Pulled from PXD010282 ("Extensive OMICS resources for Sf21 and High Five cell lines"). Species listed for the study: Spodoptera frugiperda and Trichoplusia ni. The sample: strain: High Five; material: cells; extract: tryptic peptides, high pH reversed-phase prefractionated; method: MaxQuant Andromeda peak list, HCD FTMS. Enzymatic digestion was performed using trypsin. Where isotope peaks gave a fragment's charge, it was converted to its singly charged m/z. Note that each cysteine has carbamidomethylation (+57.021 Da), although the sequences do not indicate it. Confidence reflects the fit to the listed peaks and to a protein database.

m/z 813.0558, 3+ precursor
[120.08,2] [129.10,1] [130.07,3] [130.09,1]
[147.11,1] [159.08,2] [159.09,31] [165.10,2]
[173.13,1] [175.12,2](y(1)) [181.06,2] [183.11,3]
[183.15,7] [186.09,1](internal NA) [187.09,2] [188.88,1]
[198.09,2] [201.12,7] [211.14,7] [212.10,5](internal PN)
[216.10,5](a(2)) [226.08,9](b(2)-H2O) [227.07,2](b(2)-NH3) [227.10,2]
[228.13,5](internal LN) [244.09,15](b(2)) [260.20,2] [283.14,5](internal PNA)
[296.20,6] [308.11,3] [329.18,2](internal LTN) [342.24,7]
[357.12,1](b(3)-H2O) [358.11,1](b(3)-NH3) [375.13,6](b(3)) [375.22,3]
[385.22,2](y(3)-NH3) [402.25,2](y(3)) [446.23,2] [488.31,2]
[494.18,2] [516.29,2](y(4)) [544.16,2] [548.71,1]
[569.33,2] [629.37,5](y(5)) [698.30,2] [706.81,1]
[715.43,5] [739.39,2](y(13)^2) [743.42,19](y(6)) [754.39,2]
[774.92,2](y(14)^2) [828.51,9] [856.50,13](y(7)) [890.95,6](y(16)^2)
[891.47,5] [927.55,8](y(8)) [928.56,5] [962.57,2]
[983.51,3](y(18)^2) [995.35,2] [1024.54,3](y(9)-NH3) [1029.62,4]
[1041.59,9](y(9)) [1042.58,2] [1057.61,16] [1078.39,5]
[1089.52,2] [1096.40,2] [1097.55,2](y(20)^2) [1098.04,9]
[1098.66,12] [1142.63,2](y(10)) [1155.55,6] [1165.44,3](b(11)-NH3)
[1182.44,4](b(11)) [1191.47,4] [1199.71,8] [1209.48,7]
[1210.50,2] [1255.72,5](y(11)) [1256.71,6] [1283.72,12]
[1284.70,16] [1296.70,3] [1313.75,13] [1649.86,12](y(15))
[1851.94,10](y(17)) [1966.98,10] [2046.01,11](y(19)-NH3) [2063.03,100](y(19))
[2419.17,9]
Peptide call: QDMPNAMTAAELTNALNLNNLR and a sodium ion in place of a proton (+21.982 Da), position not fixed by the fragments (0.90)
Protein: ADP-ribosylation factor (LOC118271968, A0A2H1VE15)
Position in protein: 128-149
Protein's organism: Spodoptera frugiperda